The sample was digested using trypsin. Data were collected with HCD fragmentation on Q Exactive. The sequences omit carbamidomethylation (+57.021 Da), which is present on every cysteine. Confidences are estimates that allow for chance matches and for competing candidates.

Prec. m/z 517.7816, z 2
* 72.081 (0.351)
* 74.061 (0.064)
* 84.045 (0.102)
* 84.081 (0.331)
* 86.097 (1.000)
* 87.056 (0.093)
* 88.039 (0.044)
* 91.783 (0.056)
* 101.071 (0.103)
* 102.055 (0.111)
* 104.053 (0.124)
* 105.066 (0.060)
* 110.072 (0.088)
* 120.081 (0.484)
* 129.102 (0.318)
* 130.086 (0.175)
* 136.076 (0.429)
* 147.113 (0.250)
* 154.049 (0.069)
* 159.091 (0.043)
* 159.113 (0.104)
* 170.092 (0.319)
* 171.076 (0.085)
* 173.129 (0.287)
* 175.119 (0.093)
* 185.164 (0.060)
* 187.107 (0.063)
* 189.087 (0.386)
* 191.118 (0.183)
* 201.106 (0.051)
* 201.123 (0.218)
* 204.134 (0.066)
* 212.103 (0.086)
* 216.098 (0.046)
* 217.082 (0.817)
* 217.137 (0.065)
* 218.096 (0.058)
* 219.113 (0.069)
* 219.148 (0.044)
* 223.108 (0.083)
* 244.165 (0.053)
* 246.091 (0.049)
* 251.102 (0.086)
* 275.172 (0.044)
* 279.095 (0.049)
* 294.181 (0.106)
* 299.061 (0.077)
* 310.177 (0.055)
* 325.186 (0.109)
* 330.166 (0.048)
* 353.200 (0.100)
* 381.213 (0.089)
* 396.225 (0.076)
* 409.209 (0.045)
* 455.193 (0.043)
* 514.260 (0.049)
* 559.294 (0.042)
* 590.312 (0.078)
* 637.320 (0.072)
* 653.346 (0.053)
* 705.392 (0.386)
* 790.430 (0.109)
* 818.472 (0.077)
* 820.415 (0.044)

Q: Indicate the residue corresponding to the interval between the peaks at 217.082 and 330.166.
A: Difference 113.084, in line with leucine or isoleucine (L/I) (residue mass 113.084).

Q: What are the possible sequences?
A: SELPNLAYK (prob. 99%)

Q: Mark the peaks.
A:
86.097 Imm-L/I
217.082 b2
136.076 Imm-Y
189.087 a2
705.392 y6
84.081 Imm-K-NH3
129.102 y1-H2O
147.113 y1
130.086 y1-NH3
102.055 Imm-E
325.186 int(LPN)
84.045 Imm-E-H2O
353.200 y6^2
87.056 Imm-N
381.213 y3
212.103 int(PN)
818.472 y7
396.225 int(PNLA)
637.320 b6-NH3
310.177 y2
330.166 b3
409.209 b4-H2O

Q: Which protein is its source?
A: Palmitoyl-protein thioesterase ABHD10, mitochondrial (Abhd10, Q6PE15), residues 52 to 60.

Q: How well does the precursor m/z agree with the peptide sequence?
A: The m/z calculates to 517.7795, so the error is +4.1 ppm.